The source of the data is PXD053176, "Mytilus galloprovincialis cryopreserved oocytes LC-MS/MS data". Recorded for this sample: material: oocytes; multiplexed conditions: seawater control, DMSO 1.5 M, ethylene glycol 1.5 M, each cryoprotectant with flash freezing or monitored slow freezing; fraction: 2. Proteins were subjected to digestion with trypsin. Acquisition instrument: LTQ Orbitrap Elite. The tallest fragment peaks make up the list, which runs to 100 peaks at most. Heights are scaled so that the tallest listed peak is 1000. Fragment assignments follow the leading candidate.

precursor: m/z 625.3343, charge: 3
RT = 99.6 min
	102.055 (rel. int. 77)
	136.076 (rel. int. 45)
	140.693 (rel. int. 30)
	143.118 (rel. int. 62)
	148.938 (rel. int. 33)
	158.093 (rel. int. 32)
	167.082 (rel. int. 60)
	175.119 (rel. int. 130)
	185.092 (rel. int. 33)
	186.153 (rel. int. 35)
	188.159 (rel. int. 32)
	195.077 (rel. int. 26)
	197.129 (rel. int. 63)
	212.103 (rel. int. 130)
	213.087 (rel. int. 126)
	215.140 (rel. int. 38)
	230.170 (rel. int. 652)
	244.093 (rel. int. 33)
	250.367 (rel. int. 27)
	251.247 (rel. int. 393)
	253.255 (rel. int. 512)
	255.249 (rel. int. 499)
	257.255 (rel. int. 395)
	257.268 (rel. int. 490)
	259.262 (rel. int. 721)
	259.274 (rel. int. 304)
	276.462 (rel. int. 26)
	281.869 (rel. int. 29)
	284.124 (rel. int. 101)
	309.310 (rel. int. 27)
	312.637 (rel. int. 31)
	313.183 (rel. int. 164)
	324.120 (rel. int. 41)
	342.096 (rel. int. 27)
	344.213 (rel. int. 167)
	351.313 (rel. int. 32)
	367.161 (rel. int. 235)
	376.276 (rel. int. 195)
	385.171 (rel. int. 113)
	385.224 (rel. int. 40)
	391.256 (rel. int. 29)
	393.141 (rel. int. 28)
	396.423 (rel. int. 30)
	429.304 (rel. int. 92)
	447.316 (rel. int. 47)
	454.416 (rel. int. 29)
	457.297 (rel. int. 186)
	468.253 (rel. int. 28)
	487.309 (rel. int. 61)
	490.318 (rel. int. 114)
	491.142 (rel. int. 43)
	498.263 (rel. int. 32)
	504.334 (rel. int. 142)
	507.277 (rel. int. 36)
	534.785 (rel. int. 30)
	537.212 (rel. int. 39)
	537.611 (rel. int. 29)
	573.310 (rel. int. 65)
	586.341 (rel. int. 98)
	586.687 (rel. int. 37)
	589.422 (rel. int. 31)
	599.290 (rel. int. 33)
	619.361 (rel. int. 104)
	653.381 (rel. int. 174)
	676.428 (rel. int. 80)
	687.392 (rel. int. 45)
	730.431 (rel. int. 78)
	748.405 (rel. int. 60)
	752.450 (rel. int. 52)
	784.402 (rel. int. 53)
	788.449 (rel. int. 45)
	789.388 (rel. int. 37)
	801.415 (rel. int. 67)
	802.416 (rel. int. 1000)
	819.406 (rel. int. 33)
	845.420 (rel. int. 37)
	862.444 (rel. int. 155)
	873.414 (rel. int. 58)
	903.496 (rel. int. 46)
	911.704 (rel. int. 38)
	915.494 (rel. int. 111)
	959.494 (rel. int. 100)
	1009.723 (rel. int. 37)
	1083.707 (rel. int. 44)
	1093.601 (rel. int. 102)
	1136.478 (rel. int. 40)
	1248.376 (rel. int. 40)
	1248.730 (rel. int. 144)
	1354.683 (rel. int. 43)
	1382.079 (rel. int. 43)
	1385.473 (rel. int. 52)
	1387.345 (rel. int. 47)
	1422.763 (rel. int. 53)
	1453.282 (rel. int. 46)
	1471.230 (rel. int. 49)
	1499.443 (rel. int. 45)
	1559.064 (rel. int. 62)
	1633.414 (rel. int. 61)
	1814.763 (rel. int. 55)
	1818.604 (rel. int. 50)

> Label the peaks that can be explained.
{"y(1) +K[+229.1629]": 376.28, "y(2) +Q": 504.33, "y(3) +D": 619.36, "y(4) +E": 748.41, "y(5) +N": 862.44, "y(6) +P": 959.49, "b(1) +[+229.1629]-N": 344.21, "b(2) +I": 457.30, "b(3) +E": 586.34, "b(4) +T": 687.39, "b(5) +D": 802.42, "b(6) +I": 915.49, "y(2)-NH3": 487.31, "y(5)-NH3": 845.42, "b(5)-H2O": 784.40, "a(2)": 429.30, "immonium E": 102.06, "cleaved tag": 230.17}

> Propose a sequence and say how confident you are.
[+229.1629]-NIETDIPNEDQK[+229.1629] [99%]

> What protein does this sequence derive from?
Vitellogenin (MGAL_10B083961, A0A8B6F3S5), residues 195 to 206 (not unique: other genes encoding it, 1).

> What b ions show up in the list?
b1, b2, b3, b4, b5 and b6.